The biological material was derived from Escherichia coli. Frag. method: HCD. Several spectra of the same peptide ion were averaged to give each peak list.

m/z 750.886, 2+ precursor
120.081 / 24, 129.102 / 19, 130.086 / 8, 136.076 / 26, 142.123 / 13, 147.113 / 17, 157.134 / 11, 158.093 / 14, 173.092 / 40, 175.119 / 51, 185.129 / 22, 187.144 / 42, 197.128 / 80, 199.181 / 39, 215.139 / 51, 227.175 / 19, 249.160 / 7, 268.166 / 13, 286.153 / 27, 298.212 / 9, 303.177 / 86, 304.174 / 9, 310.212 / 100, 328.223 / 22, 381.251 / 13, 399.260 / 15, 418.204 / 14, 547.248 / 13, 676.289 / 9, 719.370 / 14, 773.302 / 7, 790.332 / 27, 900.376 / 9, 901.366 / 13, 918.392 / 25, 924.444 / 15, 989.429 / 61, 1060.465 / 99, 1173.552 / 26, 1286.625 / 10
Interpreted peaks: 175.119 -> y1 +R, 303.177 -> y3 +GA, 418.204 -> y4 +D, 547.248 -> y5 +E, 676.289 -> y6 +E, 790.332 -> y7 +N, 918.392 -> y8 +Q, 989.429 -> y9 +A, 1060.465 -> y10 +A, 1173.552 -> y11 +I, 1286.625 -> y12 +L, 215.139 -> b2 +LT, 328.223 -> b3 +L, 158.093 -> y1-17, 286.153 -> y3-17, 773.302 -> y7-17, 900.376 -> y8-18, 901.366 -> y8-17, 197.128 -> b2-18, 310.212 -> b3-18, 187.144 -> a2, 157.134 -> int IA-28, 185.129 -> int IA, 199.181 -> int LI-28, 227.175 -> int LI, 298.212 -> int LIA, 399.260 -> int TLIA
Possible peptides: {"LTLIAAQNEEDGAR": "medium", "ITLIAAQNEEDGAR": "very low"}